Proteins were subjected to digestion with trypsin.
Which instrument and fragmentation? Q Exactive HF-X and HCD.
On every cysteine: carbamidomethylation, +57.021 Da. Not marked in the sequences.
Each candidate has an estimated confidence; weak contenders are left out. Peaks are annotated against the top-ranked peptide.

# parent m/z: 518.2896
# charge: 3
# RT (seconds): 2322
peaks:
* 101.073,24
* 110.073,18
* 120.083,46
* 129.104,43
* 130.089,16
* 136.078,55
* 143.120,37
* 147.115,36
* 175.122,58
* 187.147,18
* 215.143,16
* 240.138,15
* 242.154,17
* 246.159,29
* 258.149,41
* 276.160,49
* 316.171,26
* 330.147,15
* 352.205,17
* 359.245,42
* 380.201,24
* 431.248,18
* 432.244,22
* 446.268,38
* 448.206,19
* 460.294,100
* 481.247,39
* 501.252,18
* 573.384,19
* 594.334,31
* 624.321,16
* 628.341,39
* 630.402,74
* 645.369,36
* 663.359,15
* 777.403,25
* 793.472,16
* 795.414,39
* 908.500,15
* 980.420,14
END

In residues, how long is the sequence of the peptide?
A total of 14 residues.

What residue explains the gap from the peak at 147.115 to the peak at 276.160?
The gap is 129.045, which matches glutamate (E), residue mass 129.043.

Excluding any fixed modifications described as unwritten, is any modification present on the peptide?
None.

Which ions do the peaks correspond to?
- 147.12: y1+
- 276.16: y2+
- 446.27: y4+
- 645.37: y6+
- 215.14: b2+
- 352.21: b3+
- 481.25: b4+
- 594.33: b5+
- 795.41: b7+
- 908.50: b8+
- 129.10: y1-H2O+
- 130.09: y1-NH3+
- 258.15: y2-H2O+
- 628.34: y6-NH3+
- 663.36: b6-H2O+
- 777.40: b7-H2O+
- 187.15: a2+
- 242.15: int. AGI
- 380.20: int. HEI
- 101.07: immonium Q
- 110.07: immonium H

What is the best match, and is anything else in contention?
ITHEISNLQAGIEK
Confidence: confident, 99%
Probable co-eluting peptide: DKYHDTYGLTIAR, 3+, precursor 518.27. Ions: y1+ 175.12, y2+ 246.16, y3+ 359.25, y4+ 460.29, y5+ 573.38, y6+ 630.40, y7+ 793.47